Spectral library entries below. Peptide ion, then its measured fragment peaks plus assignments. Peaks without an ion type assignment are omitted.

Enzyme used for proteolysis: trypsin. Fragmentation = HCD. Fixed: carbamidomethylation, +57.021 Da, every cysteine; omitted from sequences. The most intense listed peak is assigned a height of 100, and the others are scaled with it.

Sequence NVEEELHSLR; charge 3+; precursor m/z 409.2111
175.120=32% [y1]
186.125=93% [a2]
197.094=15% [b2-NH3]
214.118=23% [b2]
256.652=39% [y4^2]
375.236=100% [y3]
433.230=49% [y7-H2O^2]
442.229=17% [y7^2]
497.749=47% [y8-H2O^2]
512.294=82% [y4]
625.377=37% [y5]
754.416=24% [y6]
Reliability: 99%

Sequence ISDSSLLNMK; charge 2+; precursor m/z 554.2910
129.102=46% [y1-H2O]
130.087=11% [y1-NH3]
147.113=31% [y1]
173.129=63% [a2]
183.112=10% [b2-H2O]
201.124=38% [b2]
278.154=13% [y2]
375.170=16% [y3-NH3]
392.196=39% [y3]
505.282=23% [y4]
705.398=10% [y6]
792.433=30% [y7]
907.453=48% [y8]
976.482=20% [y9-H2O]
994.493=100% [y9]
Reliability: 99%

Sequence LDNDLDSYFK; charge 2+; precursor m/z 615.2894
129.102=100% [y1-H2O]
130.086=25% [y1-NH3]
136.075=56% [immonium Y]
147.113=64% [y1]
201.124=66% [a2]
229.118=37% [b2]
294.181=25% [y2]
457.248=13% [y3]
659.305=22% [y5]
772.379=27% [y6]
887.412=22% [y7]
1001.457=45% [y8]
1116.490=53% [y9]
Reliability: 99%

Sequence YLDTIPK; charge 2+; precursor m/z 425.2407
129.102=40% [y1-H2O]
130.086=26% [y1-NH3]
136.076=100% [immonium Y]
147.113=43% [y1]
226.156=7% [y2-H2O]
244.166=50% [y2]
249.160=29% [a2]
277.155=6% [b2]
312.155=4% [int LDT-H2O]
330.166=6% [int LDT]
458.298=4% [y4]
573.327=18% [y5]
686.411=9% [y6]
Reliability: 98%